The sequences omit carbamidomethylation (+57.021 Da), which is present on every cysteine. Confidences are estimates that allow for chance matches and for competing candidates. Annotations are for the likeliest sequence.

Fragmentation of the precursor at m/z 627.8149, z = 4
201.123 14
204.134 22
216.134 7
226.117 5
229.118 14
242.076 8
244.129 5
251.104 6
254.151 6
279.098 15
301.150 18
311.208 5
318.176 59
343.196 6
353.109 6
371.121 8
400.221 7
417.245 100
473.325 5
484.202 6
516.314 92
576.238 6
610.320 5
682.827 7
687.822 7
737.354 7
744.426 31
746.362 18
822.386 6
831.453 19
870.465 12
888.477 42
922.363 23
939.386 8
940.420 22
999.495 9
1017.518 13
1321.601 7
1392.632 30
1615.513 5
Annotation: 204.134 y2, 318.176 y3, 417.245 y4, 516.314 y5, 744.426 y7, 831.453 y8, 888.477 y9, 1017.518 y10, 279.098 b2, 922.363 b8, 1321.601 b12, 1392.632 b13, 746.362 b14^2+, 940.420 b18^2+, 301.150 y3-17, 400.221 y4-17, 870.465 y9-18, 999.495 y10-18, 687.822 b13-18^2+, 737.354 b14-18^2+, 251.104 a2, 201.123 int(VE-28), 229.118 int(VE), 343.196 int(GTIA)
Shortlist:
#1 YDSTHGNFKGTIAVEGSDLVVNGK (99%)
Calculated monoisotopic mass: 2507.2292 Da
Mass error: +0.5 ppm
Intensity explained: 86%
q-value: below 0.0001
From protein: Glyceraldehyde-3-phosphate dehydrogenase (GPD, Q8WZN0)
Position in protein: 48-71
Neutral mass: 2507.230 Da

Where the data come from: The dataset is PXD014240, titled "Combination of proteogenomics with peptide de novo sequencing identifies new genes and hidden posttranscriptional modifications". Sample origin: Sordaria macrospora. Conditions of this sample: strain: R19027 (wild type); genotype: wild type; genome: PRJNA391581; material: mycelium; time: 7 days; medium: BMM liquid medium; method: trypsin digestion, pH 8. The proteins underwent trypsin digestion.